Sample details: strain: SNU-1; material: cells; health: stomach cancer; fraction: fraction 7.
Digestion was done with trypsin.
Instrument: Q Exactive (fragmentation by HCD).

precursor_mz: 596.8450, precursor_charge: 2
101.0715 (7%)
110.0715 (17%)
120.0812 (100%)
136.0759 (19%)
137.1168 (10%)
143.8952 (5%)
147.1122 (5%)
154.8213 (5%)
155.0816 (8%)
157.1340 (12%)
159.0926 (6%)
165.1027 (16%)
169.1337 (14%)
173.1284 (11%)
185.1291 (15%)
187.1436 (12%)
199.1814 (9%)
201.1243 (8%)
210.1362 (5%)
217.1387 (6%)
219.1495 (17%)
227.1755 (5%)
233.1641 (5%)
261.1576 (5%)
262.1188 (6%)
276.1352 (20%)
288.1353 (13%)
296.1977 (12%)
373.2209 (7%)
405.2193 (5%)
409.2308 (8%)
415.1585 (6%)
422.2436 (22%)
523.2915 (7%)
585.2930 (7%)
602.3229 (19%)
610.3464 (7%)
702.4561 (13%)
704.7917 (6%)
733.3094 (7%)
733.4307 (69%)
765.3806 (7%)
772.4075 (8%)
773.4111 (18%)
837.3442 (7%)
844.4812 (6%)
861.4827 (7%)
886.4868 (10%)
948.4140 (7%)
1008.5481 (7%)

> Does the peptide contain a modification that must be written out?
Yes. Present: a heavy SILAC label on R11.

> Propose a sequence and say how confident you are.
ALFQPLTPGSR(+6.02) 0.99

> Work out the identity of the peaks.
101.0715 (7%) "Imm-Q"
110.0715 (17%) "none"
120.0812 (100%) "Imm-F"
136.0759 (19%) "none"
137.1168 (10%) "none"
143.8952 (5%) "none"
147.1122 (5%) "none"
154.8213 (5%) "none"
155.0816 (8%) "none"
157.1340 (12%) "a2"
159.0926 (6%) "none"
165.1027 (16%) "none"
169.1337 (14%) "none"
173.1284 (11%) "none"
185.1291 (15%) "b2"
187.1436 (12%) "none"
199.1814 (9%) "none"
201.1243 (8%) "none"
210.1362 (5%) "none"
217.1387 (6%) "none"
219.1495 (17%) "none"
227.1755 (5%) "none"
233.1641 (5%) "none"
261.1576 (5%) "none"
262.1188 (6%) "none"
276.1352 (20%) "none"
288.1353 (13%) "none"
296.1977 (12%) "none"
373.2209 (7%) "none"
405.2193 (5%) "y4-NH3"
409.2308 (8%) "none"
415.1585 (6%) "none"
422.2436 (22%) "y4"
523.2915 (7%) "y5"
585.2930 (7%) "none"
602.3229 (19%) "none"
610.3464 (7%) "none"
702.4561 (13%) "none"
704.7917 (6%) "none"
733.3094 (7%) "none"
733.4307 (69%) "y7"
765.3806 (7%) "none"
772.4075 (8%) "none"
773.4111 (18%) "none"
837.3442 (7%) "none"
844.4812 (6%) "none"
861.4827 (7%) "y8"
886.4868 (10%) "none"
948.4140 (7%) "none"
1008.5481 (7%) "y9"

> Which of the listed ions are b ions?
b2.